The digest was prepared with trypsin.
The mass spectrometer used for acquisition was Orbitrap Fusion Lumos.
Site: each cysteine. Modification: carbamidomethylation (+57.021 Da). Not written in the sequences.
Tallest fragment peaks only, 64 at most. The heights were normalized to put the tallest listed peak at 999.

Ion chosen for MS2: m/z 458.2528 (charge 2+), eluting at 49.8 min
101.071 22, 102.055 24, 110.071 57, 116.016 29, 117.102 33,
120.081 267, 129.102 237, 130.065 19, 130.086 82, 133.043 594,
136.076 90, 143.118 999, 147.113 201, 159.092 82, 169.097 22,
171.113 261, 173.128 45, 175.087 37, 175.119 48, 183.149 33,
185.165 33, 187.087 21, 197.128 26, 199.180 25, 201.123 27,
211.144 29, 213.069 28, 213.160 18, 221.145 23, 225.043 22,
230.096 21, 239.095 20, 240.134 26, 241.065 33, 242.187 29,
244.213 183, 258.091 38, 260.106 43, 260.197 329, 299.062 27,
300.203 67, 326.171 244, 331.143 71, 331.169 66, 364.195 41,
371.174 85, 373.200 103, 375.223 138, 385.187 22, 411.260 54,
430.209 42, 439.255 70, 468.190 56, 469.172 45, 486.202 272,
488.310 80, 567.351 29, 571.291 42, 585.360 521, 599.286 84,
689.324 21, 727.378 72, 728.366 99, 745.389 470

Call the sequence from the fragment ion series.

Charge 2+ and m/z 458.2528 put the neutral mass of the precursor at 914.491 Da.

The y ions, taken from the C-terminus, build up from water plus a proton (19.018):
y1 147.113: +128.095 = K
y2 260.197: +113.084 = L/I
y3 375.223: +115.026 = D
y4 488.310: +113.087 = L/I
y5 585.360: +97.050 = P
y6 745.389: +160.029 = C(+57.02)
Going from the last y ion to the whole peptide (MH+): 170.11 = a gap that may be A + V, or G + L/I (this step gives no order)

b-ion series, N-terminus onward, starting at 1.007 (a proton):
b2 171.113: +170.106 = a gap that may be A + V, or G + L/I (this step gives no order)
b3 331.143: +160.030 = C(+57.02)

Putting the steps together: [170.106 Da]CPLDLK. This is not a full sequence. Mass does not tell L from I, so L stands for either.

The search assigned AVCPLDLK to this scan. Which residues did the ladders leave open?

AV accounts for the 170.106 gap (calc. 170.106).
Peptide mass: 914.490 Da (calculated).

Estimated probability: 0.99
Labelled peaks: 129.102 [y1-18]; 130.086 [y1-17]; 133.043 [immonium C(cam)]; 143.118 [a2]; 147.113 [y1]; 171.113 [b2]; 183.149 [PL-28 internal]; 211.144 [PL internal]; 230.096 [CP-28 internal]; 242.187 [y2-18]; 258.091 [CP internal]; 260.106 [VC internal]; 260.197 [y2]; 326.171 [PLD internal]; 331.143 [b3]; 364.195 [y6-18(2+)]; 371.174 [CPL internal]; 373.200 [y6(2+)]; 375.223 [y3]; 439.255 [PLDL internal]; 486.202 [CPLD internal]; 488.310 [y4]; 567.351 [y5-18]; 585.360 [y5]; 727.378 [y6-18]; 728.366 [y6-17]; 745.389 [y6]